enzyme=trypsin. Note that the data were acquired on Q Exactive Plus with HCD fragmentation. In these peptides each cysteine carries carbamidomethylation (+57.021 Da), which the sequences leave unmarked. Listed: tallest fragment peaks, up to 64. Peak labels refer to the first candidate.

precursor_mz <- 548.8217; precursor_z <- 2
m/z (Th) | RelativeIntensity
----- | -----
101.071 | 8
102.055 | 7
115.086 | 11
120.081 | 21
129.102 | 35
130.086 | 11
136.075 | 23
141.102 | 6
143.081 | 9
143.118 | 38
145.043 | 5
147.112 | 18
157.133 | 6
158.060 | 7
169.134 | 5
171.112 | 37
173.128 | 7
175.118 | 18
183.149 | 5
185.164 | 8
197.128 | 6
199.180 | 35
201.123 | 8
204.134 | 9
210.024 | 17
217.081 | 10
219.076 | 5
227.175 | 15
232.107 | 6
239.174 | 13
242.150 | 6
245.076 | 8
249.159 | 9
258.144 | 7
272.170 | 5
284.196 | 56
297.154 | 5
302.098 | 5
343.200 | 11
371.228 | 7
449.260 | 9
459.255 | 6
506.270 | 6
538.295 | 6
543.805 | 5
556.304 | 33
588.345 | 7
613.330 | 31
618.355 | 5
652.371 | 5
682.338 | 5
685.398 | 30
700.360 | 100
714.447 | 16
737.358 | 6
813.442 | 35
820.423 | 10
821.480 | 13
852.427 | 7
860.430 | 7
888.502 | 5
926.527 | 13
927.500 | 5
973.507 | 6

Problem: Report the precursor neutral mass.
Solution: The m/z less the proton mass (1.00728), all multiplied by 2, is 1095.629 Da.

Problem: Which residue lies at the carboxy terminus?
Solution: Lysine, symbol K.

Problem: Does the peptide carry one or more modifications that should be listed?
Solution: No, none to report.

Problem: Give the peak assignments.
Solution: 147.112 [y1] | 204.134 [y2] | 459.255 [y5] | 556.304 [y6] | 613.330 [y7] | 700.360 [y8] | 813.442 [y9] | 926.527 [y10] | 171.112 [b2] | 284.196 [b3] | 129.102 [y1-18] | 130.086 [y1-17] | 538.295 [y6-18] | 143.118 [a2] | 173.128 [internal IS-28] | 199.180 [internal IL-28] | 201.123 [internal IS] | 227.175 [internal IL] | 258.144 [internal ISG] | 371.228 [internal LISG]

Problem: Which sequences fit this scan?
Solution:
1) GILISGPPGTGK [near certain, 99%]